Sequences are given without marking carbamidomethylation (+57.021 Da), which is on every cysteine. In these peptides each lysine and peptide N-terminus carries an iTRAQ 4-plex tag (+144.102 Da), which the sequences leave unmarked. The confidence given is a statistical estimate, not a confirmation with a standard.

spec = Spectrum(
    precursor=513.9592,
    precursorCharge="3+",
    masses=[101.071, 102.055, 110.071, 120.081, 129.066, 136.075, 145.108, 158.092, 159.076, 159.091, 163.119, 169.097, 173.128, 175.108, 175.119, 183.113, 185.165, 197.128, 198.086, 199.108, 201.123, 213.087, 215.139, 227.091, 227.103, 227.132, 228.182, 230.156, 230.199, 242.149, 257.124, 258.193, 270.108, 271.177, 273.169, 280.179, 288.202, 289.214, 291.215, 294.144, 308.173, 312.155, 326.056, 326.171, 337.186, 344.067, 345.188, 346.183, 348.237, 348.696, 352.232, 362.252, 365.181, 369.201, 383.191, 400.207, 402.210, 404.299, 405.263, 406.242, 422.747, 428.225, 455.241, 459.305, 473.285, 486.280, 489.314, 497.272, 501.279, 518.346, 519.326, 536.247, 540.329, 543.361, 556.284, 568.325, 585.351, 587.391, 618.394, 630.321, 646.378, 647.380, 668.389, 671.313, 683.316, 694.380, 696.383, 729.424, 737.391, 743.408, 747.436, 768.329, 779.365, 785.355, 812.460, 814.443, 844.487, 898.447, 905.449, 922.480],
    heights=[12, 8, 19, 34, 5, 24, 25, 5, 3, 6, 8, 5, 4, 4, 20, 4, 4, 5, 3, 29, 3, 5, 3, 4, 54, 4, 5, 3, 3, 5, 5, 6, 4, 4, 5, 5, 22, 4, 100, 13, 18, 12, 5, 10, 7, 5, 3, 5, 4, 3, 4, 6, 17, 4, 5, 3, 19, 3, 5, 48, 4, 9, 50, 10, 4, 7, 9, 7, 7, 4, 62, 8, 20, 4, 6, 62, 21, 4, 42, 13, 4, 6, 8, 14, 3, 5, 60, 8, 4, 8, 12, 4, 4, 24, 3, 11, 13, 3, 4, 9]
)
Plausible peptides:
#1 YFLQPEVLDK 99%
Formula: C68[13C]6H114N14[15N]2O19
Monoisotopic mass: 1538.8588 Da
Share of listed intensity explained: 59%
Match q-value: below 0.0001
From protein: Neutral cholesterol ester hydrolase 1 (Nceh1, Q8BLF1)
Protein positions: 168-177
Taxon: Mus musculus
Observed mass: 1538.856 Da
Order not shown by the fragments: none
Fragment ions:
  291.215 y1
  519.326 y3
  568.325 b3
  696.383 b4
  227.103 int PE
  455.241 b2
  406.242 y2
  618.394 y4
  120.081 immonium F
  199.108 int PE-CO
  145.108 whole tag
  136.075 immonium Y
  540.329 a3
  308.173 b1
  844.487 y6
  747.436 y5
  101.071 immonium Q
  326.171 int PEV
  922.480 b6
  668.389 a4
  102.055 immonium E
  729.424 y5-H2O
  280.179 a1
  242.149 int LQ
  905.449 b6-NH3
  422.747 y6++

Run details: Origin (species): Mus musculus. Conditions of this sample: material: sperm; itraq mix: Cmtm4 knockout and wild type. Proteolytic enzyme: trypsin. Mass spectrometer used: Q Exactive.